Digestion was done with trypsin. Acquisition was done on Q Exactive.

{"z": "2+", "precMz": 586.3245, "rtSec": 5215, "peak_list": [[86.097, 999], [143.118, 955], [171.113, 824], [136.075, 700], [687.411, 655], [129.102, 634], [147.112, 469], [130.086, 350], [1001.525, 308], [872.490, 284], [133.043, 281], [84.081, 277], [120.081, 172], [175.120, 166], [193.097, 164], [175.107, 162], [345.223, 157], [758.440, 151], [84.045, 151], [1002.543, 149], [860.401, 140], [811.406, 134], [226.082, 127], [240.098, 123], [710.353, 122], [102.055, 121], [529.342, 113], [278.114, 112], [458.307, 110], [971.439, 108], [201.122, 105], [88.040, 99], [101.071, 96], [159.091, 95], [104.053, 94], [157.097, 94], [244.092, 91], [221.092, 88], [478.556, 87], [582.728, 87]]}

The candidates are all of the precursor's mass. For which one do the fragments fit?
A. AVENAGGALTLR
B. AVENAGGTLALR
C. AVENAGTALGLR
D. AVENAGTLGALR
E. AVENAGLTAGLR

AVENAGTALGLR, listed as C.

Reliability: very high, 99%
Assigned peaks:
86.097: immonium L/I
143.118: a2
171.113: b2
687.411: y7
1001.525: y10
872.490: y9
175.120: y1
345.223: y3
758.440: y8
84.045: immonium E-H2O
226.082: internal EN-H2O
102.055: immonium E
529.342: y5
458.307: y4
244.092: internal EN